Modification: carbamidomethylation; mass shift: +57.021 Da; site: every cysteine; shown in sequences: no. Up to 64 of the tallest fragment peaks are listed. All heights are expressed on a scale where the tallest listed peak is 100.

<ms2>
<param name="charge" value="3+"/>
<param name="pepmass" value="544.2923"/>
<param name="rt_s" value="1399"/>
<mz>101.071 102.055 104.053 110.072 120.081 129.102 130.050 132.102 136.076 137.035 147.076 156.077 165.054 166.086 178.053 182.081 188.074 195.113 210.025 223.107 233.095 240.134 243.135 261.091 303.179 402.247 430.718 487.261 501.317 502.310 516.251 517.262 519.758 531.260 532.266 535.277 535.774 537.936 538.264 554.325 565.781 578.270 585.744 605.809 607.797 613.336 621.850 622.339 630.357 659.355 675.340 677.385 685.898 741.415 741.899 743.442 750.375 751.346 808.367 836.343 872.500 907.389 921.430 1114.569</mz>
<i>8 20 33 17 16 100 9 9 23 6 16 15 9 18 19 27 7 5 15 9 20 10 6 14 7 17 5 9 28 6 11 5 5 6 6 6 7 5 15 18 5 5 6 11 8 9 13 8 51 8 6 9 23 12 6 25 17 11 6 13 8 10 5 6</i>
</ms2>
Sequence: MEKKNQELEVVRQ (secure)
Modifications: none
Precursor error: +2.6 ppm
Matched intensity: 38%
Bond coverage: 9 of 12
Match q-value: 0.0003
Order not fixed by the main ion series: M1-E2, K4-Q6
Annotation: {"147.076": "y1 +Q", "303.179": "y2 +R", "402.247": "y3 +V", "501.317": "y4 +V", "630.357": "y5 +E", "743.442": "y6 +L", "872.500": "y7 +E", "621.850": "y10²⁺ +KNQ", "685.898": "y11²⁺ +K", "261.091": "b2 +ME", "565.781": "b9²⁺", "130.050": "y1-NH3", "613.336": "y5-NH3", "677.385": "y11-NH3²⁺", "741.415": "y12-H2O²⁺", "741.899": "y12-NH3²⁺", "233.095": "a2", "101.071": "Imm-Q", "102.055": "Imm-E", "104.053": "Imm-M"}

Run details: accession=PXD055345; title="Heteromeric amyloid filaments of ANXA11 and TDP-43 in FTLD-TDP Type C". Organism of origin: Homo sapiens. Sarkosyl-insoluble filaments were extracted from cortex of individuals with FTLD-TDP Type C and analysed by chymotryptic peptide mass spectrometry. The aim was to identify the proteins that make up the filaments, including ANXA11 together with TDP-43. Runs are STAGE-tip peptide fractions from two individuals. Recorded for this sample: material: prefrontal cortex, sarkosyl-insoluble filament extract; clinical group: FTLD-TDP type C; extract: sarkosyl-insoluble, chymotrypsin digest; fraction: 1. The enzyme used for digestion was chymotrypsin. Spectra were acquired by HCD fragmentation; the instrument was Q Exactive Plus.